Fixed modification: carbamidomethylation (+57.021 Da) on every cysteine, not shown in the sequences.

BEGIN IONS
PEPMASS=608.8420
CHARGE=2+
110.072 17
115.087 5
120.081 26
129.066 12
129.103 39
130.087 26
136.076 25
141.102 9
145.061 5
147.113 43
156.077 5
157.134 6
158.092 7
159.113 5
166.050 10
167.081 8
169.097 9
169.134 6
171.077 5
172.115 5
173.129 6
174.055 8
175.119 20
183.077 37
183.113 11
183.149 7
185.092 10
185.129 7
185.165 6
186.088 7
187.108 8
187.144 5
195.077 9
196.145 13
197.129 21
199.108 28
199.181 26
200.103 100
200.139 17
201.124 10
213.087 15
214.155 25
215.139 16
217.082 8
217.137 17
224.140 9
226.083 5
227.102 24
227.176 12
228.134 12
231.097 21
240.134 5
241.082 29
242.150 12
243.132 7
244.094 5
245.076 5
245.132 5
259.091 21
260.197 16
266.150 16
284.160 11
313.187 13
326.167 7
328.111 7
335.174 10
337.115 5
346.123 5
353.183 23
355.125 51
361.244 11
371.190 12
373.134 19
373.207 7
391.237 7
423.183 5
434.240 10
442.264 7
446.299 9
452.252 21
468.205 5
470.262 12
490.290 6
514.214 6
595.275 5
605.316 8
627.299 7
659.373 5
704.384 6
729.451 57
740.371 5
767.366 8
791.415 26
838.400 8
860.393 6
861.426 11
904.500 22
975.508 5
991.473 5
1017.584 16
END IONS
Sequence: AQILSVDETIK, high, 99%
Mods: none | Calculated monoisotopic mass: 1215.6711 Da | Precursor mass error: -1.3 ppm | Intensity explained: 28% | Bonds covered: 9 of 10 | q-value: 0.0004 | Peptide ends: one end was not made by the enzyme | Order not fixed by the main ion series: A1-Q2
Fragment matches:
- 129.103: y1-H2O
- 130.087: y1-NH3
- 147.113: y1
- 183.077: b2-NH3
- 200.103: b2
- 260.197: y2
- 313.187: b3
- 346.123: internal DET
- 361.244: y3
- 442.264: internal QILS
- 490.290: y4
- 605.316: y5
- 704.384: y6
- 791.415: y7
- 904.500: y8
- 1017.584: y9

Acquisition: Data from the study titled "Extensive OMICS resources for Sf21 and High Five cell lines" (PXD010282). The study covers Spodoptera frugiperda and Trichoplusia ni. Recorded for this sample: strain: Sf21; material: cells; extract: tryptic peptides, high pH reversed-phase prefractionated; method: MaxQuant Andromeda peak list, HCD FTMS. The digest was prepared with trypsin. The peak lists were processed by MaxQuant, which moves fragments of known charge to their 1+ m/z.